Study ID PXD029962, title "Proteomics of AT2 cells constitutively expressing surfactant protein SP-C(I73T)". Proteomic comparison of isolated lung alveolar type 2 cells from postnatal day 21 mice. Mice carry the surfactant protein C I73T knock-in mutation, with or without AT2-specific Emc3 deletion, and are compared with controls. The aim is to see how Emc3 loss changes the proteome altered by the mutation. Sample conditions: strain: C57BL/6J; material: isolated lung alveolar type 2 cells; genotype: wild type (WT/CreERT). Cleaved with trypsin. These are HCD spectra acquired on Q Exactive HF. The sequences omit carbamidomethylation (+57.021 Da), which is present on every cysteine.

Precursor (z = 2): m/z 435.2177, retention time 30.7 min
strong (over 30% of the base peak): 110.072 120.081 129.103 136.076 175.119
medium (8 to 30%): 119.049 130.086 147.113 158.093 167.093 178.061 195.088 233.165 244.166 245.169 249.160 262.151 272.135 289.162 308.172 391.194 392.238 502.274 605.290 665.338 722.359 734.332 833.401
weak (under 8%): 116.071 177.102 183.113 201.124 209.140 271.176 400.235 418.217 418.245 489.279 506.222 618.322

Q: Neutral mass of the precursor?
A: From (m/z − 1.00728) × 2 we get 868.421 Da.

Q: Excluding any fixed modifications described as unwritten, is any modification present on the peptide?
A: None to report.

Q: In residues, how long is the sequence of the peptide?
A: It has 7 residues.

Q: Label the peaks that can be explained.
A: {"175.119": "y1", "289.162": "y2", "502.274": "y4", "665.338": "y5", "722.359": "y6", "158.093": "y1-NH3", "272.135": "y2-NH3", "177.102": "a2", "120.081": "imm. F", "136.076": "imm. Y"}

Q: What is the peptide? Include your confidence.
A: {"FGYNVNR": 0.99}

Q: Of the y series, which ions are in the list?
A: y1, y2, y4, y5 and y6.

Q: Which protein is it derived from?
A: Nucleolar protein 16 (Nop16, Q9CPT5), residues 13 to 19.